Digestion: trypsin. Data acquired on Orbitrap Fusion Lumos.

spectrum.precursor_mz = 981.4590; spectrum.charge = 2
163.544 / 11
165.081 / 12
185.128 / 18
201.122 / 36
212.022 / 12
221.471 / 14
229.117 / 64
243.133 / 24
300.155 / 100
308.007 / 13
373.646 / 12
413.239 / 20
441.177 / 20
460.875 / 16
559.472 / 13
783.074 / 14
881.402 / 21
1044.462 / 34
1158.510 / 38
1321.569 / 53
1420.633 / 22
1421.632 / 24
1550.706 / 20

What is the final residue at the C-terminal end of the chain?
K (lysine).

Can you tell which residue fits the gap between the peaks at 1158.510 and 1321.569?
The spacing comes out at 163.059. That corresponds to tyrosine (Y), residue mass 163.063.

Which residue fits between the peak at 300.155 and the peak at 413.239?
Here the gap is 113.084, a match for leucine or isoleucine (L/I) with its residue mass of 113.084.

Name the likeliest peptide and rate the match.
DLALEVYNYC[+57.0215]SEETKK, 0.99

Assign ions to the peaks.
185.128 (internal LA), 201.122 (a2), 229.117 (b2), 243.133 (internal LE), 300.155 (b3), 413.239 (b4), 441.177 (internal YNY), 881.402 (y7), 1044.462 (y8), 1158.510 (y9), 1321.569 (y10), 1420.633 (y11), 1421.632 (y11 isotope)

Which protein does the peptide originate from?
Glycosyltransferase family 9 (Fjoh_2520, A5FGW3), residues 225 to 240.

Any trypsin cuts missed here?
The missed-cleavage count is 1, with no cut after K15.